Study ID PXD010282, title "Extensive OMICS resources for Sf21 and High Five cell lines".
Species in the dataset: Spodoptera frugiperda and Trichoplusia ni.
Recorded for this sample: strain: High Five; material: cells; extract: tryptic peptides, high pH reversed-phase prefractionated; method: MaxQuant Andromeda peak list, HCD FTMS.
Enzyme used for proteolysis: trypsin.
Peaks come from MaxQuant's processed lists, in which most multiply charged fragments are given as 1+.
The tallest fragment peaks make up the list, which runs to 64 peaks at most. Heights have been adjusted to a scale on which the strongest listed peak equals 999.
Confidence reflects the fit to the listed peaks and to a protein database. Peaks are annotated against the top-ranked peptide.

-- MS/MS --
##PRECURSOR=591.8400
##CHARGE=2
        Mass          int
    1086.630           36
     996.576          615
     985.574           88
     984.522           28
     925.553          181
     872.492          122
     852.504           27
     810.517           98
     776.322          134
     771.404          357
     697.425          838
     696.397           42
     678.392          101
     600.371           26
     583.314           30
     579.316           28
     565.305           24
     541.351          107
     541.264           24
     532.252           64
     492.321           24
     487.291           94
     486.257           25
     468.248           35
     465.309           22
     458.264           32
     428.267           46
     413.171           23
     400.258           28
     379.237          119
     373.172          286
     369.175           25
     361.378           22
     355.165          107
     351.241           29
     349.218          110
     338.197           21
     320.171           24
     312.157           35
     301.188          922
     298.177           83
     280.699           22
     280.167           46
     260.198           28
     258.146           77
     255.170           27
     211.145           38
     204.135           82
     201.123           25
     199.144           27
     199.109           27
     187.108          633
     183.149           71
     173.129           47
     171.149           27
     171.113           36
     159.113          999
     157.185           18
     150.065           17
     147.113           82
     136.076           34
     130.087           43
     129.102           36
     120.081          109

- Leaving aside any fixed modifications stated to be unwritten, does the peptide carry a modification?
  No modification to report.

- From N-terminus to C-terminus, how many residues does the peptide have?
  A total of 12 residues.

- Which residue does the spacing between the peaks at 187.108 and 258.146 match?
  With a residue mass of 71.037, alanine (A) matches the gap of 71.038.

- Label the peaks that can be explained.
  y1 147.113
y2 204.135
y3 301.188
y4 400.258
y5 487.291
y6 600.371
y7 697.425
y7++ 349.218
y8 810.517
y9 925.553
y10 996.576
b2 187.108
b3 258.146
b4 373.172
b5 486.257
b6 583.314
b7 696.397
y1-H2O 129.102
y1-NH3 130.087
b4-H2O 355.165
b5-H2O 468.248
b6-H2O 565.305
b7-H2O 678.392
a2 159.113
a5 458.264
internal VA 171.113
internal LS-CO 173.129
internal LP-CO 183.149
internal LS 201.123
internal LP 211.145
internal PLS-H2O 280.167
internal PLS 298.177

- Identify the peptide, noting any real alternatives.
  SVADLPLSVPGK (prob. 0.99)

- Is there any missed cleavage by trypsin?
  Count: 0.

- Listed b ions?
  b2, b3, b4, b5, b6 and b7.

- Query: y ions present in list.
  y1, y2, y3, y4, y5, y6, y7, y8, y9 and y10.